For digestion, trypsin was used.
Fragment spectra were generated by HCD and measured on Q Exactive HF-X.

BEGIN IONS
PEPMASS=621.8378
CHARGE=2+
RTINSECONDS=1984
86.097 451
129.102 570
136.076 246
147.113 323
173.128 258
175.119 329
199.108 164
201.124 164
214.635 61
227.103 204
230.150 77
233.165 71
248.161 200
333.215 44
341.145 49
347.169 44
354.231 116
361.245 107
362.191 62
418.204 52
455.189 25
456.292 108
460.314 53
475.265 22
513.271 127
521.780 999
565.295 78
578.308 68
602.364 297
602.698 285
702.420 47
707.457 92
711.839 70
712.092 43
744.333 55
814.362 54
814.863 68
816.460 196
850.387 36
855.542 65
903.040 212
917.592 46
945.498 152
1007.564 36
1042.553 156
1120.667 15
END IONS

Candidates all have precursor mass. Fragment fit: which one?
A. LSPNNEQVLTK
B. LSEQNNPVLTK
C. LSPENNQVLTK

C

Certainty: 99%
Assigned peaks:
- imm(L/I), 86.097
- y1-H2O, 129.102
- y1, 147.113
- a2, 173.128
- internal PE-CO, 199.108
- b2, 201.124
- internal PE, 227.103
- y2-H2O, 230.150
- y2, 248.161
- internal PEN, 341.145
- y3, 361.245
- internal PENN, 455.189
- y4, 460.314
- y9-NH3++, 513.271
- y9++, 521.780
- y10++, 565.295
- y6, 702.420
- y7, 816.460
- y8, 945.498
- y9, 1042.553